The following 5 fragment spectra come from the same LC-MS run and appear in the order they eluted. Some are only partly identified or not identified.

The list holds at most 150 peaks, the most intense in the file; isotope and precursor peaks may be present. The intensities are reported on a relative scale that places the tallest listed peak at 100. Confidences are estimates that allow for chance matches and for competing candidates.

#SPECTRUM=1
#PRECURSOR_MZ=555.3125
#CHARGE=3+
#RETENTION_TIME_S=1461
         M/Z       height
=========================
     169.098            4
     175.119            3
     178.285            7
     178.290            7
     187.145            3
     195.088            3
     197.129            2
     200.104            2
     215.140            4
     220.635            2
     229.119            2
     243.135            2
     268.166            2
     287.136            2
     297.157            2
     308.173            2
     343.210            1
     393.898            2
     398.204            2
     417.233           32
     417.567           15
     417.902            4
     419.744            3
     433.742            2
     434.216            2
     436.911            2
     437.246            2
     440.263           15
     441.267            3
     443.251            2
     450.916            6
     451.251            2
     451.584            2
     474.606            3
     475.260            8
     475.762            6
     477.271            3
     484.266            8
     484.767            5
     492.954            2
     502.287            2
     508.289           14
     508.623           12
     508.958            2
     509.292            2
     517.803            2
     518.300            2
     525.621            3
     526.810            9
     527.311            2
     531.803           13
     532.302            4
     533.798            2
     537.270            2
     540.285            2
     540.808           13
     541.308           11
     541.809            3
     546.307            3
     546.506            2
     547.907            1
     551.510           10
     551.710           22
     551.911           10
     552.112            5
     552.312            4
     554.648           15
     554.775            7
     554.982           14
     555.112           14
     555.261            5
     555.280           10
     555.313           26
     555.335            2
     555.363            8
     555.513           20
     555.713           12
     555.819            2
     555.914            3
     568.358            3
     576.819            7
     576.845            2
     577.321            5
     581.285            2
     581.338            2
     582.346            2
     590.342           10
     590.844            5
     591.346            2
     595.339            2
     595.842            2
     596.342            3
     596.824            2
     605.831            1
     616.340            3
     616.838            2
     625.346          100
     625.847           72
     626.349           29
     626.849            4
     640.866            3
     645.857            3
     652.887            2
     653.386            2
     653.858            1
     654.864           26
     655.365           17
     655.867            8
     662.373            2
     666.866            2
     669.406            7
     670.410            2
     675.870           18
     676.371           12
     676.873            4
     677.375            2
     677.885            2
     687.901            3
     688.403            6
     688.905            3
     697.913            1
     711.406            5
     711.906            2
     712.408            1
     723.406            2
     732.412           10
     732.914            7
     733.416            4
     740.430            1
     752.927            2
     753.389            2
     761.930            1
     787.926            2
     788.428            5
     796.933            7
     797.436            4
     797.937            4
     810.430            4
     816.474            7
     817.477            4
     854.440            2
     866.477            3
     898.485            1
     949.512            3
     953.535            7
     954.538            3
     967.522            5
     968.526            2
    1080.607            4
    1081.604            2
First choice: unidentified
Precursor neutral mass: 1662.916 Da

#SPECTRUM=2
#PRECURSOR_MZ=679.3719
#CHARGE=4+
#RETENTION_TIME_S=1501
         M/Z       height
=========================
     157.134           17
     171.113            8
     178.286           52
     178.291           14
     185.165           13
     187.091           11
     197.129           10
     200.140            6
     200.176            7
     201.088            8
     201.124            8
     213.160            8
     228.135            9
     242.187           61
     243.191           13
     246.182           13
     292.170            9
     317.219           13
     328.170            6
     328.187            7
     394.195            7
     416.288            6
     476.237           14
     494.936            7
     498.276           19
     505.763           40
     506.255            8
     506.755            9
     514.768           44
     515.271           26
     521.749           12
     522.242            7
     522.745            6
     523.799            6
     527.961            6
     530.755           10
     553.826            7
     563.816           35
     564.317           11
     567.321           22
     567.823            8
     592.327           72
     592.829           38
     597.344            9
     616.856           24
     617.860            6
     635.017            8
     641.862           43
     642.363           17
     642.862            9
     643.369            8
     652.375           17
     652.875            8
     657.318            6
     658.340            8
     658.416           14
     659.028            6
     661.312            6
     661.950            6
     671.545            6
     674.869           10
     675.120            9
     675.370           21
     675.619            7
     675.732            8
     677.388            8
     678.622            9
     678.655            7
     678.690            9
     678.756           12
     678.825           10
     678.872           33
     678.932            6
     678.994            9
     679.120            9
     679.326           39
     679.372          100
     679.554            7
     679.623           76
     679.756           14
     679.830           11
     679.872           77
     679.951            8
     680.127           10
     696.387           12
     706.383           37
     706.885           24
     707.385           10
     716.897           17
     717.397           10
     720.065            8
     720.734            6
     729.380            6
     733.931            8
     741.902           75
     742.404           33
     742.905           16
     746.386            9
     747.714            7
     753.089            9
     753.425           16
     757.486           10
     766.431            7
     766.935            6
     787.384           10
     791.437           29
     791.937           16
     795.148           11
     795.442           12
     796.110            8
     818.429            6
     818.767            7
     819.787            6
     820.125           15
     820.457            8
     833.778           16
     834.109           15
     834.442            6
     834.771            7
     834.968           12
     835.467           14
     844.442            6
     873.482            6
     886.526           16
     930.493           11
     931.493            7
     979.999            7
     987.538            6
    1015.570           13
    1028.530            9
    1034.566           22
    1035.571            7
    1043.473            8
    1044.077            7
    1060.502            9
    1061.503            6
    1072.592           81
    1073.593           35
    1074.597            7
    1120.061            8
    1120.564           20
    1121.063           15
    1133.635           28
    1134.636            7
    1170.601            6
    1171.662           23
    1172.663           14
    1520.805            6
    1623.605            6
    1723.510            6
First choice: TGVILGHEGIGVVAEVGPGVTSLKPGDR (90%)
Precursor error: -6.5 ppm | Precursor neutral mass: 2713.458 Da
Assigned peaks:
int. GIG 228.14
y15^3+ 494.94
y16^3+ 527.96
y11^2+ 563.82
y11^2+ isotope 564.32
b12^2+ 567.32
b12^2+ isotope 567.82
y12^2+ 592.33
y12^2+ isotope 592.83
b13^2+ 616.86
y13^2+ 641.86
y13^2+ isotope 642.36
y13^2+ 2nd isotope 642.86
y13^2+ 3rd isotope 643.37
b14^2+ 652.38
b14^2+ isotope 652.88
prec-H2O^4+ 674.87
prec-NH3^4+ 675.12
prec-NH3^4+ isotope 675.37
prec-NH3^4+ 2nd isotope 675.62
y14^2+ 706.38
y14^2+ isotope 706.89
y14^2+ 2nd isotope 707.39
b15^2+ 716.90
b15^2+ isotope 717.40
y15^2+ 741.90
y15^2+ isotope 742.40
y15^2+ 2nd isotope 742.91
b16^2+ 766.43
b16^2+ isotope 766.94
y16^2+ 791.44
y16^2+ isotope 791.94
y25^3+ 819.79
y25^3+ isotope 820.13
y25^3+ 2nd isotope 820.46
y8 873.48
b11 1034.57
b11 isotope 1035.57
b12 1133.64
b12 isotope 1134.64

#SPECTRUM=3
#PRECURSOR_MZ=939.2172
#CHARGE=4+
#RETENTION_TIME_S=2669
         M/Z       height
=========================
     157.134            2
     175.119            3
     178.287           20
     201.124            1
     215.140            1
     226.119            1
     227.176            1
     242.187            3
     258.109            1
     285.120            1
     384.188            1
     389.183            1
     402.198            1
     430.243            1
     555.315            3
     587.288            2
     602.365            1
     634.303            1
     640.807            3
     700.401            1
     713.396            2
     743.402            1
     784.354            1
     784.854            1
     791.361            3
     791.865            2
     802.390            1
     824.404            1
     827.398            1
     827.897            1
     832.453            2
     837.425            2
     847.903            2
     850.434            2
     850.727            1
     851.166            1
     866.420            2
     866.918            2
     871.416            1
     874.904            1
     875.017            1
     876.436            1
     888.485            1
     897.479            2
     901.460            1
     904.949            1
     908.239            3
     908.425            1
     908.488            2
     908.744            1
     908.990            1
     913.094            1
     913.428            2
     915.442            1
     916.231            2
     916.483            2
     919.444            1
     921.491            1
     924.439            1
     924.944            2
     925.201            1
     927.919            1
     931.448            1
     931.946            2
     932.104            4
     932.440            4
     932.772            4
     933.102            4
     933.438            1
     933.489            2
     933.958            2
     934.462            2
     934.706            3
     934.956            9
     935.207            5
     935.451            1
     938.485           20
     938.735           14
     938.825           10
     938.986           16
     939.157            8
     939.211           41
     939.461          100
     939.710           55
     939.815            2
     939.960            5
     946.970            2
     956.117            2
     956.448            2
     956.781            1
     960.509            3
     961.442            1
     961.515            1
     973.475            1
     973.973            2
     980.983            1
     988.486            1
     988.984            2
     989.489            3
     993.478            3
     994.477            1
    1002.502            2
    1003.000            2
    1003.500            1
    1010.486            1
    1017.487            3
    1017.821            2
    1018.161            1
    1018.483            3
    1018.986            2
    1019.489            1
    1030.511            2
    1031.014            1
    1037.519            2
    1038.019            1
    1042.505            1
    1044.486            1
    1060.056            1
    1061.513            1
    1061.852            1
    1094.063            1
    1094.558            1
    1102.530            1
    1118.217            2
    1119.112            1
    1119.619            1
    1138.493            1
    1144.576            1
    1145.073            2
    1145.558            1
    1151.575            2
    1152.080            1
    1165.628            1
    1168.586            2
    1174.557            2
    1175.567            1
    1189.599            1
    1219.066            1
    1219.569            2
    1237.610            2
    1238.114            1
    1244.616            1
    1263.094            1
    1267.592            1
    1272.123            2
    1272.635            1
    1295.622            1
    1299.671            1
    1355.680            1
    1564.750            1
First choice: QRLE(+14.02)HLC(+57.02)EAEWDLLVVDEAHHLVWSEDAPSR (10%) / QRLEHLC(+57.02)E(+14.02)AEWDLLVVDEAHHLVWSEDAPSR (10%) / QRLEHLC(+57.02)EAE(+14.02)WDLLVVDEAHHLVWSEDAPSR (5%) / QR(+14.02)LEHLC(+57.02)EAEWDLLVVDEAHHLVWSEDAPSR (5%) / another sequence or form (70%)
Same sequence; the site is what is uncertain.
Precursor neutral mass: 3752.840 Da
Assigned peaks, taking the likeliest candidate:
y1 175.12
y4 430.24
b10^2+ 640.81
b12^2+ 791.36
b12^2+ isotope 791.87
b13^2+ 847.90
y15^2+ 874.90
y16-H2O^2+ 915.44
y16^2+ 924.44
y16^2+ isotope 924.94
prec-H2O^4+ 934.71
prec-NH3^4+ 934.96
prec-NH3^4+ isotope 935.21
prec-NH3^4+ 2nd isotope 935.45
prec^4+ 939.21
prec^4+ isotope 939.46
prec^4+ 2nd isotope 939.71
prec^4+ 3rd isotope 939.96
y17^2+ 973.97
y18^2+ 1030.51
y18^2+ isotope 1031.01
y20^2+ 1144.58
y20^2+ isotope 1145.07
b9 1151.58
y21^2+ 1237.61
y21^2+ isotope 1238.11

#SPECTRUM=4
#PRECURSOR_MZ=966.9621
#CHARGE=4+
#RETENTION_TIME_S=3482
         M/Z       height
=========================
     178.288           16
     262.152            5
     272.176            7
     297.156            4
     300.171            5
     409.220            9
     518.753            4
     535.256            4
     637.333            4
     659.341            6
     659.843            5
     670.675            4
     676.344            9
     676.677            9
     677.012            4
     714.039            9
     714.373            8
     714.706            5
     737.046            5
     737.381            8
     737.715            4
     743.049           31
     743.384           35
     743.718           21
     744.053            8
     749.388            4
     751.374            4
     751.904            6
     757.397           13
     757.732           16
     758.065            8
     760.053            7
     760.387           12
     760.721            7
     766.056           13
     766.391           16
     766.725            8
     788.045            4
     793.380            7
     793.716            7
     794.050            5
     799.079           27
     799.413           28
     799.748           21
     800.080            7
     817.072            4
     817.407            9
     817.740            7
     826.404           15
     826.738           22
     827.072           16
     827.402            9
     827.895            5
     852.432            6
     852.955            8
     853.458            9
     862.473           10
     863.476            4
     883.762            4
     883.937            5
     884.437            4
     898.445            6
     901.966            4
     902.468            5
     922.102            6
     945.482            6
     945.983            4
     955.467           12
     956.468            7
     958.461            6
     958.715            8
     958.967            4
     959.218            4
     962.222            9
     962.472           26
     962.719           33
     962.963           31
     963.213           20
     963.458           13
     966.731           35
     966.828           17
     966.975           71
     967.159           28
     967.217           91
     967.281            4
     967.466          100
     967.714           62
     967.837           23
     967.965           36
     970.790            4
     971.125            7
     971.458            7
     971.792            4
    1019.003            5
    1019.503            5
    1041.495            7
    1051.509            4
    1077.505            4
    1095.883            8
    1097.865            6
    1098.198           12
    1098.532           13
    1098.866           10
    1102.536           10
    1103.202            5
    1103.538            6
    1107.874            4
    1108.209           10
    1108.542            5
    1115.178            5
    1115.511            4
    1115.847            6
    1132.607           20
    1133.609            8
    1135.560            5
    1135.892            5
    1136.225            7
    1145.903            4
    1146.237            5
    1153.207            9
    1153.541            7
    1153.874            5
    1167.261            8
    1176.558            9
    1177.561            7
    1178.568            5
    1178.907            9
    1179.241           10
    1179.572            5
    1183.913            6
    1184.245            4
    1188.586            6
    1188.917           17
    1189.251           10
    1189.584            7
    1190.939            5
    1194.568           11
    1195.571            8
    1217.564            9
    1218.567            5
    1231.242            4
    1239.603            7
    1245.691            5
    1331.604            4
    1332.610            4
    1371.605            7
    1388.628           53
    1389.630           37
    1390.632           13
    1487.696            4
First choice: YRENRPGYPAIAISDVSHISC(+47.98)VGNDFGFNDIFSR (85%) / another sequence or form (15%)
Precursor error: +6.0 ppm | Precursor neutral mass: 3863.819 Da
Assigned peaks:
y2 262.15
y3 409.22
b8^2+ 518.75
y5 637.33
b11^2+ 659.34
b11^2+ isotope 659.84
b18^3+ 676.34
b18^3+ isotope 676.68
b18^3+ 2nd isotope 677.01
b19^3+ 714.04
b19^3+ isotope 714.37
b19^3+ 2nd isotope 714.71
b20^3+ 743.05
b20^3+ isotope 743.38
b20^3+ 2nd isotope 743.72
b20^3+ 3rd isotope 744.05
y6 751.37
b21^3+ 793.38
b21^3+ isotope 793.72
b21^3+ 2nd isotope 794.05
b22^3+ 826.40
b22^3+ isotope 826.74
b22^3+ 2nd isotope 827.07
b22^3+ 3rd isotope 827.40
b15^2+ 852.43
y7 898.45
b16^2+ 901.97
b16^2+ isotope 902.47
b17^2+ 945.48
b17^2+ isotope 945.98
y8 955.47
y8 isotope 956.47
b26^3+ 970.79
b26^3+ isotope 971.13
b26^3+ 2nd isotope 971.46
b26^3+ 3rd isotope 971.79
y9 1102.54
y9 isotope 1103.54
b30^3+ 1115.18
b30^3+ isotope 1115.51
b30^3+ 2nd isotope 1115.85
y10 1217.56
y10 isotope 1218.57
y11 1331.60
y11 isotope 1332.61
y12-NH3 1371.61
y12 1388.63
y12 isotope 1389.63
y12 2nd isotope 1390.63
y13 1487.70

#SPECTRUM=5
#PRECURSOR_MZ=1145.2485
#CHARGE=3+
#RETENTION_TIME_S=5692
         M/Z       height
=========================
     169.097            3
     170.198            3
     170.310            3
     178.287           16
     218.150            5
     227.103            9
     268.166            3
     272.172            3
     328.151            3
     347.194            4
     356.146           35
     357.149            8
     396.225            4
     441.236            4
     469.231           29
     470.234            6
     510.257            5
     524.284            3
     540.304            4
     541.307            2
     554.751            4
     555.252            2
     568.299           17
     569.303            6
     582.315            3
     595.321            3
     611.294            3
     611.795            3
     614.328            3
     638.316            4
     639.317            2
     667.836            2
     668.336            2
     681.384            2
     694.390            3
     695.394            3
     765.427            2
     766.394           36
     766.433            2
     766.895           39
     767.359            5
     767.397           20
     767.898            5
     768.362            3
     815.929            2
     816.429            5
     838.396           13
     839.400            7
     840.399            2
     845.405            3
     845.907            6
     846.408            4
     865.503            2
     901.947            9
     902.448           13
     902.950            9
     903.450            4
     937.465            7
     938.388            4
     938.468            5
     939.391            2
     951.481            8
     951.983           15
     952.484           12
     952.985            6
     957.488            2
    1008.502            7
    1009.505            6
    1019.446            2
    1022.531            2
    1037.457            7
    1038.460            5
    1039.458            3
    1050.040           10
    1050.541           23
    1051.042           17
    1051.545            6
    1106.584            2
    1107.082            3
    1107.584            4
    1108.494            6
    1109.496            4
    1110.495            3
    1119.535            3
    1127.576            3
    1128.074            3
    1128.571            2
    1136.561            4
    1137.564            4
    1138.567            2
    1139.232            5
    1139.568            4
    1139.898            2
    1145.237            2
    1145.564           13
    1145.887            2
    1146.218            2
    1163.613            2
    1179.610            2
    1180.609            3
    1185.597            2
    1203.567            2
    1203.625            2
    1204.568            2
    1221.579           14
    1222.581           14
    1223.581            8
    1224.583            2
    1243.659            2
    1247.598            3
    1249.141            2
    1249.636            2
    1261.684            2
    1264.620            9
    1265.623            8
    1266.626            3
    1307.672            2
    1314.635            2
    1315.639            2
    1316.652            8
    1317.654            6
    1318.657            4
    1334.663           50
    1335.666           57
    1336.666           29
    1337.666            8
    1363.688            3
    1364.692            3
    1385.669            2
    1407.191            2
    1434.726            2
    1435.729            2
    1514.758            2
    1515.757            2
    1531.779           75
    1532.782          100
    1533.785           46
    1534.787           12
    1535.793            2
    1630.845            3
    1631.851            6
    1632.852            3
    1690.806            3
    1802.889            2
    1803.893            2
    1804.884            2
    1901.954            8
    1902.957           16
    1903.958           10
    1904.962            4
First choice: MTGGGFGGC(+57.02)IVALIPEELVPAVQQAVAEQYEAK via the M+1 peak (90%)
Precursor neutral mass: 3432.724 Da (M+1 peak)
Assigned peaks:
int. PA 169.10
y2 218.15
int. PE 227.10
int. VPA 268.17
y3 347.19
int. PEE 356.15
int. PEE isotope 357.15
int. PAVQ 396.23
y8^2+ 469.23
y4 510.26
int. PAVQQ 524.28
int. PEELV 568.30
int. PEELV isotope 569.30
int. PAVQQA 595.32
y5 638.32
y5 isotope 639.32
y14^2+ 766.39
y14^2+ isotope 766.90
y6 767.36
y14^2+ 2nd isotope 767.40
y14^2+ 3rd isotope 767.90
y6 isotope 768.36
y15^2+ 815.93
y15^2+ isotope 816.43
y7 838.40
y7 isotope 839.40
y7 2nd isotope 840.40
y8 937.47
b10 938.39
y8 isotope 938.47
b10 isotope 939.39
y9 1008.50
y9 isotope 1009.51
b11-H2O 1019.45
b11 1037.46
b11 isotope 1038.46
b11 2nd isotope 1039.46
y19^2+ 1050.04
y19^2+ isotope 1050.54
y19^2+ 2nd isotope 1051.04
y19^2+ 3rd isotope 1051.55
y20^2+ 1106.58
y20^2+ isotope 1107.08
y20^2+ 2nd isotope 1107.58
b12 1108.49
b12 isotope 1109.50
b12 2nd isotope 1110.50
y10-NH3 1119.54
y10 1136.56
y10 isotope 1137.56
y10 2nd isotope 1138.57
prec-NH3^3+ 1139.23
prec-NH3^3+ isotope 1139.57
prec-NH3^3+ 2nd isotope 1139.90
b13-H2O 1203.57
b13-H2O isotope 1204.57
b13 1221.58
b13 isotope 1222.58
b13 2nd isotope 1223.58
b13 3rd isotope 1224.58
y11-NH3 1247.60
y11 1264.62
y11 isotope 1265.62
y11 2nd isotope 1266.63
b14-H2O 1316.65
b14-H2O isotope 1317.65
b14-H2O 2nd isotope 1318.66
b14 1334.66
b14 isotope 1335.67
b14 2nd isotope 1336.67
b14 3rd isotope 1337.67
y12 1363.69
y12 isotope 1364.69
y13 1434.73
y13 isotope 1435.73
y14-NH3 1514.76
y14-NH3 isotope 1515.76
y14 1531.78
y14 isotope 1532.78
y14 2nd isotope 1533.79
y14 3rd isotope 1534.79
y15 1630.85
y15 isotope 1631.85
y15 2nd isotope 1632.85
b18 1802.89
b18 isotope 1803.89
b18 2nd isotope 1804.88
b19 1901.95
b19 isotope 1902.96
b19 2nd isotope 1903.96
b19 3rd isotope 1904.96

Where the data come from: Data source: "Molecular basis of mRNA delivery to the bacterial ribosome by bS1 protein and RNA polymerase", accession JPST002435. Taxonomy: Escherichia coli. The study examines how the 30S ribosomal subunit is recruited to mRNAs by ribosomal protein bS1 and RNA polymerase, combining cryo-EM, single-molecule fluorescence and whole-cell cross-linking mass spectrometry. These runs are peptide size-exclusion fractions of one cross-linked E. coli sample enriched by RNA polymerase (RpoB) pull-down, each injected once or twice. Conditions of this sample: fraction: peptide SEC fraction 6. Proteins were proteolysed with trypsin. Instrument and fragmentation method: Orbitrap Fusion Lumos, HCD.